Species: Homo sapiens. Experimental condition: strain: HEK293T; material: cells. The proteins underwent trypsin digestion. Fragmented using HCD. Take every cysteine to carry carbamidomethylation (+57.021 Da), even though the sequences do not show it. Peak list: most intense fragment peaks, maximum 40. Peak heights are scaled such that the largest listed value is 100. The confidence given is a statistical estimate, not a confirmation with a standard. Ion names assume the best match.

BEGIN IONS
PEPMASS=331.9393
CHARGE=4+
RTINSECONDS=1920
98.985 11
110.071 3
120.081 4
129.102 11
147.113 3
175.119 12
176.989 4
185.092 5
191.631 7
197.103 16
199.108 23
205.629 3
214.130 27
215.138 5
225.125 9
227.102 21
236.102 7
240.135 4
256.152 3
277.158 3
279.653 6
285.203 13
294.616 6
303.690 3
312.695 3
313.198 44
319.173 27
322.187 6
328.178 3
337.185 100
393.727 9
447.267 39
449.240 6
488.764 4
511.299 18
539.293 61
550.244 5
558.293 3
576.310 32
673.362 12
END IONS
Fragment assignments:
337.19,y6^2
539.29,b5
313.20,b3
447.27,y4
576.31,y5
214.13,b2
319.17,y3
199.11,int PE-28
227.10,int PE
511.30,a5
197.10,b2-17
285.20,a3
175.12,y1
673.36,y6
225.13,y6^3
393.73,y7^2
279.65,y5-18^2
449.24,y8-18^2
558.29,y5-18
205.63,b4^2
328.18,y6-18^2
Peptide call: GRVPELPEKGSR
How sure: confident
Chemical formula: C56H97N19O18 | Monoisotopic mass: 1323.7259 Da | Bond coverage: 9 of 11